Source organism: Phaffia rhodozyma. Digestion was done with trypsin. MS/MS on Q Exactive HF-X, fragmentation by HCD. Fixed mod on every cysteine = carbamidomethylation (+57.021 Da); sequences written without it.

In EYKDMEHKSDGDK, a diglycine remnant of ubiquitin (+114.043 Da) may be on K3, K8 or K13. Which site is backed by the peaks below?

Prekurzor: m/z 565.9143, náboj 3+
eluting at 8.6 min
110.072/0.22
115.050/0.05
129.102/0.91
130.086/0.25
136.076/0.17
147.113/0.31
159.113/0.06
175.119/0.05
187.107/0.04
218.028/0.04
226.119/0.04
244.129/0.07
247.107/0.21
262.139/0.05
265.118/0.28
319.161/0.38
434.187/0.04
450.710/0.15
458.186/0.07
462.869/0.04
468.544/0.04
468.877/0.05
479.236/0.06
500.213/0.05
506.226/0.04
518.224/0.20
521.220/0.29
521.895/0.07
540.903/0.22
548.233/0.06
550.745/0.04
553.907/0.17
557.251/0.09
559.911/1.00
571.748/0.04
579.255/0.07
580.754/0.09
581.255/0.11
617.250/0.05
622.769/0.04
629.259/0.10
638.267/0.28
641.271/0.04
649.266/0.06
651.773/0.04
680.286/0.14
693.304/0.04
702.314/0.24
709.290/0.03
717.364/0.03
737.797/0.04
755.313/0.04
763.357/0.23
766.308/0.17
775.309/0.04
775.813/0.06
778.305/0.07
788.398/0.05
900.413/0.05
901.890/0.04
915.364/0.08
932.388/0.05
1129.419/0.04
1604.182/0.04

K8 accounts for y7++ at 450.710, y10++ at 638.267 and y6 at 763.357, which K3 cannot do. Ion(s) y1 at 147.113, y3 at 319.161 and y5 at 521.220: match for K8, no match for K13. The residue carrying it is K8: EYKDMEHK(+114.04)SDGDK.

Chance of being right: 99%
Fragment matches: 147.113: y1, 262.139: y2, 319.161: y3, 434.187: y4, 521.220: y5, 763.357: y6, 900.413: y7, 450.710: y7++, 580.754: y9++, 638.267: y10++, 702.314: y11++, 468.544: y11+++, 775.309: b12++, 129.102: y1-H2O, 130.086: y1-NH3, 244.129: y2-H2O, 506.226: y8-H2O++, 571.748: y9-H2O++, 629.259: y10-H2O++, 693.304: y11-H2O++, 518.224: b4-H2O, 649.266: b5-H2O, 778.305: b6-H2O, 915.364: b7-H2O, 458.186: b7-H2O++, 579.255: b8-H2O++, 622.769: b9-H2O++, 680.286: b10-H2O++, 709.290: b11-NH3++, 766.308: b12-H2O++, 265.118: a2, 559.911: precursor-H2O+++, 110.072: Imm-H, 136.076: Imm-Y, 468.877: y11+++ iso1, 581.255: y9++ iso1, 775.813: b12++ iso1